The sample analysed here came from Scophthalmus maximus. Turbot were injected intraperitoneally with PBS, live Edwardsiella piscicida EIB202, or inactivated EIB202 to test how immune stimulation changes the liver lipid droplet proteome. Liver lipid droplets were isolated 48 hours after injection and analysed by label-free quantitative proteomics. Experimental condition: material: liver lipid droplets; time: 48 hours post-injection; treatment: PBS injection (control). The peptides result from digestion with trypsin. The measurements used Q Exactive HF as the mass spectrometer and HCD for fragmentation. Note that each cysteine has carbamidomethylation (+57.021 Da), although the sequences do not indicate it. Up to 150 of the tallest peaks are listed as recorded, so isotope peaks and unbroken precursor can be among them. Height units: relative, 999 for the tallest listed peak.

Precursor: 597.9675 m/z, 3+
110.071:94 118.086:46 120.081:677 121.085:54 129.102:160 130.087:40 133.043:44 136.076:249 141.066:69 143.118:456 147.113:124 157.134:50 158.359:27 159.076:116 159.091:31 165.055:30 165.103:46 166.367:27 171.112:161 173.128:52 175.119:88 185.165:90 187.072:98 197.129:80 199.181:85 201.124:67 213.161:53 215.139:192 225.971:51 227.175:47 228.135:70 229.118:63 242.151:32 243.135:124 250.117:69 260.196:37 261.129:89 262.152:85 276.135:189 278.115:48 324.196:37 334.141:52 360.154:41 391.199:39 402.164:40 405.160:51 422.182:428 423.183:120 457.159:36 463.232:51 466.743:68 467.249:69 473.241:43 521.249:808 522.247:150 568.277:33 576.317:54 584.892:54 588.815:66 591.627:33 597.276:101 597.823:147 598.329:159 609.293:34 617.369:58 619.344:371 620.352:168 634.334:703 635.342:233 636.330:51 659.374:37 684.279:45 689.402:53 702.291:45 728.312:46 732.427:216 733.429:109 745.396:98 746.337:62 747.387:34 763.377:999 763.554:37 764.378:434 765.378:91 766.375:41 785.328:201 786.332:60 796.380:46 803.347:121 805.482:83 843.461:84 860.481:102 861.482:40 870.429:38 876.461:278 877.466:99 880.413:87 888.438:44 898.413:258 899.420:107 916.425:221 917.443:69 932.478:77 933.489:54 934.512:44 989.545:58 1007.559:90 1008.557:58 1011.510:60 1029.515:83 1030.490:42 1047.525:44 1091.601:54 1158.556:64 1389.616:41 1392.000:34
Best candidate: GLGTDEETLIEIVCSR, probability 0.99
PTMs: only the fixed ones; Chemical formula: C74H126N20O29S; Precursor error: +4.8 ppm; Intensity explained: 55%; Bond coverage: 11 of 15; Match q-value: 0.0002; Stretches of unproven order: G1-L2, T4-E7
Fragment matches: imm C(cam) 133.043, GT-H2O internal 141.066, a2 143.118, GT internal 159.076, b2 171.112, y1 175.119, IV-CO internal 185.165, TL-H2O internal 197.129, LI-CO internal 199.181, IV internal 213.161, TL internal 215.139, LI internal 227.175, b3 228.135, IE internal 243.135, y4^2 261.129, y2 262.152, y3-NH3 405.160, y3 422.182, y3 iso1 423.183, y4 521.249, y5 634.334, y5 iso1 635.342, b7-H2O 684.279, b7 702.291, y6 763.377, y6 iso1 764.378, y6 iso2 765.378, y6 iso3 766.375, b8-H2O 785.328, b8-H2O iso1 786.332, b8 803.347, y7 876.461, y7 iso1 877.466, b9-H2O 898.413, b9-H2O iso1 899.420, b9 916.425, y8 989.545, b10-H2O 1011.510, b10 1029.515, b11 1158.556